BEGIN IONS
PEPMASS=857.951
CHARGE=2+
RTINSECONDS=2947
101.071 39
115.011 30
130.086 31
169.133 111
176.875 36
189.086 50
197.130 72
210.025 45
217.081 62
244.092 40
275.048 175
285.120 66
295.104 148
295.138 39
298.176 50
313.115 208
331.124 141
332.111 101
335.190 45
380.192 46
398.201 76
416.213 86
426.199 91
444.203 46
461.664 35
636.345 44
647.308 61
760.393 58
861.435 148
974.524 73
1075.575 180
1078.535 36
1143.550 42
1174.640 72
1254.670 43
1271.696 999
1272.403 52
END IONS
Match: EGGSIPVTITLQEASGR
Certainty: confident
Formula: C72H123N21O27
Share of listed intensity explained: 70%
Cleavages seen: 9 of 16
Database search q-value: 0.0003
Observed mass: 1713.887 Da
Order taken from the database: E1-G3, Q12-R17
Identified fragments: y12 at 1271.696; b4-H2O at 313.115; y10 at 1075.575; y8 at 861.435; b4 at 331.124; int(PV-CO) at 169.133; b5-H2O at 426.199; a5 at 416.213; y9 at 974.524; int(PV) at 197.130; y11 at 1174.640; y6 at 647.308; y7 at 760.393; int(SIP) at 298.176; b5 at 444.203; y12(2+) at 636.345; y12-NH3 at 1254.670; b3 at 244.092; imm. Q at 101.071

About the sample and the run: Proteolytic enzyme: trypsin. Recorded with HCD fragmentation (instrument: Q Exactive).